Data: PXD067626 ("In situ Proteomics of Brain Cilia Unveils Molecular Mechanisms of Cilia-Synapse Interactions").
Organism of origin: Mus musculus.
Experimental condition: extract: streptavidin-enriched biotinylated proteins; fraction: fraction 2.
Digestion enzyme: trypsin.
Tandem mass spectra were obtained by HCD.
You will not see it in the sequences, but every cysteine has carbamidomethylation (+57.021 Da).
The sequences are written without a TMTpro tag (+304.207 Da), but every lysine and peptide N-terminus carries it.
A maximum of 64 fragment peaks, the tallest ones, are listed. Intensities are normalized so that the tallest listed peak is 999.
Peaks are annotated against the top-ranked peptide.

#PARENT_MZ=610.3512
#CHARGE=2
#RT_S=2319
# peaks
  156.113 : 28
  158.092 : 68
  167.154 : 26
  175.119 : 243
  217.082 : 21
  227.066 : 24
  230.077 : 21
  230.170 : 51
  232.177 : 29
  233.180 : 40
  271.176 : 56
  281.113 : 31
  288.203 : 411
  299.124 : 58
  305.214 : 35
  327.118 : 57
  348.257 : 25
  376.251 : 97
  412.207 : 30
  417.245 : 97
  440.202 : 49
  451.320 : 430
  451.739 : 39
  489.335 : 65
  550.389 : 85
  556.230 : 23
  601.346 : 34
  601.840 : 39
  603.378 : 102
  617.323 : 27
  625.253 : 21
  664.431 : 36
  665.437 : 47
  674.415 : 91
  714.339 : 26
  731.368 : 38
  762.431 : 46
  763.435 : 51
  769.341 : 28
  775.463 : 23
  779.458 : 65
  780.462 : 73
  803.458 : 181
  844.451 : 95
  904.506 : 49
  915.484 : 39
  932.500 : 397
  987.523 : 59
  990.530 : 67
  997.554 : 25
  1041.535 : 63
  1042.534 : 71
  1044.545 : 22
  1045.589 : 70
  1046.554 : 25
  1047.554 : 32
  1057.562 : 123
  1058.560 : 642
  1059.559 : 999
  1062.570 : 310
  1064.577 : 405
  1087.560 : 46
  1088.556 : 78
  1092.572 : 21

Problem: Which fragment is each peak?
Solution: y1 = 175.12, y2 = 288.20, y3 = 417.25, y5 = 617.32, y6 = 731.37, y7 = 844.45, b1 = 376.25, b2 = 489.34, b3 = 603.38, b4 = 674.42, b5 = 803.46, b6 = 932.50, b7 = 1045.59, y1-NH3 = 158.09, y2-NH3 = 271.18, y6-NH3 = 714.34, a1 = 348.26, a5 = 775.46, a6 = 904.51, precursor-H2O^2+ = 601.35, precursor-NH3^2+ = 601.84, cleaved tag = 305.21

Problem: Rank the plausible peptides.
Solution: ALNAEELR
Est. probability: 0.99

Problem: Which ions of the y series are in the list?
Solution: y1, y2, y3, y5, y6 and y7.